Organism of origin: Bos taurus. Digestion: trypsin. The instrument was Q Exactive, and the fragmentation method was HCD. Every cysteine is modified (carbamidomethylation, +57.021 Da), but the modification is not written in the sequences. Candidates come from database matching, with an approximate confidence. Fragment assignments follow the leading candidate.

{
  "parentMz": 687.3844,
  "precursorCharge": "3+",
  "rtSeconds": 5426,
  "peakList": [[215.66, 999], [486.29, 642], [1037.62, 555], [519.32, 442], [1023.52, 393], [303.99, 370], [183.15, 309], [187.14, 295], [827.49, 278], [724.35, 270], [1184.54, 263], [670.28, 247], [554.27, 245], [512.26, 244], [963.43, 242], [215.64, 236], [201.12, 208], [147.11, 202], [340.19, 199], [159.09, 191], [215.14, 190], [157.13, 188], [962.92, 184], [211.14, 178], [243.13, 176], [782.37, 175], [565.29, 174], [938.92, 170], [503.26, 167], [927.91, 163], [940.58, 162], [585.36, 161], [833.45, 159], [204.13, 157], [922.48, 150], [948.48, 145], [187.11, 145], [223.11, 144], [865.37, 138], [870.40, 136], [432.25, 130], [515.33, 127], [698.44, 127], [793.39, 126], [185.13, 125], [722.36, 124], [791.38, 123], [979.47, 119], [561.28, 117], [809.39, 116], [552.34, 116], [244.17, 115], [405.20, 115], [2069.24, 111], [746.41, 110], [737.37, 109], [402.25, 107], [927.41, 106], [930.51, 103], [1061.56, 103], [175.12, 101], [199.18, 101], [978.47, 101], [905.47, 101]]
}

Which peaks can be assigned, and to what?
* 147.11 = y1
* 486.29 = y4
* 585.36 = y5
* 698.44 = y6
* 827.49 = y7
* 1037.62 = y9
* 519.32 = y9++
* 554.27 = b5
* 722.36 = b7
* 809.39 = b8
* 405.20 = b8++
* 922.48 = b9
* 1023.52 = b10
* 512.26 = b10++
* 791.38 = b8-H2O
* 503.26 = b10-H2O++
* 340.19 = internal PLE
* 552.34 = internal PLEIV

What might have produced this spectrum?
1. GQRPDPASLTPLEIVPLEK (high, 99%)

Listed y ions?
y1, y4, y5, y6, y7 and y9.